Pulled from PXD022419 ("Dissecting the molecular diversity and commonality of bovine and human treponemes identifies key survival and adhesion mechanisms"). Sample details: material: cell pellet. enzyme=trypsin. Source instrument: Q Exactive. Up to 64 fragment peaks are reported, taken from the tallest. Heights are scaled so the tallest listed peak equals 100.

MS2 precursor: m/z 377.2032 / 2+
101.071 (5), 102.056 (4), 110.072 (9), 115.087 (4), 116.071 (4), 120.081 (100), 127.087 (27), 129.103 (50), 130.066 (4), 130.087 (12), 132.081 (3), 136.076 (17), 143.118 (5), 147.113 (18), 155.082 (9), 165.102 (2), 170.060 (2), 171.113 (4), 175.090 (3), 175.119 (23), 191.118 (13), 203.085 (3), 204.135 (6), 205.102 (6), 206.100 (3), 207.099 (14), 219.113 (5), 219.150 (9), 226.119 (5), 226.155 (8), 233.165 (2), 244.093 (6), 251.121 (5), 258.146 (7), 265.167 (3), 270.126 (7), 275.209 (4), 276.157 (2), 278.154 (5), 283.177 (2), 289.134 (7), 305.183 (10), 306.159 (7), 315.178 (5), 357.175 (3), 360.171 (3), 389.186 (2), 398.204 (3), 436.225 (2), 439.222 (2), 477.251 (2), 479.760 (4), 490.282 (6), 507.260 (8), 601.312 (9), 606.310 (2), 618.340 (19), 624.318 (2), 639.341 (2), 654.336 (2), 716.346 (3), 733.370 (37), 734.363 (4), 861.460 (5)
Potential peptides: {"VFAMTGK": 0.99}
Chemical formula: C34H56N8O9S | Calculated mass: 752.3891 Da | Mass error: +3.6 ppm | Intensity explained: 38% | Cleavages seen: 6 of 6 | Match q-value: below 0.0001
Fragment assignments: 147.113 [y1]; 204.135 [y2]; 305.183 [y3]; 436.225 [y4]; 507.260 [y5]; 654.336 [y6]; 129.103 [y1-18]; 130.087 [y1-17]; 219.150 [a2]; 120.081 [F immonium]
Likely co-fragmented peptide: IGPKDQLAMR/3 at m/z 376.88, with 171.113 [b2]; 175.119 [y1]; 306.159 [y2]; 490.282 [y4]; 618.340 [y5]; 733.370 [y6]; 861.460 [y7]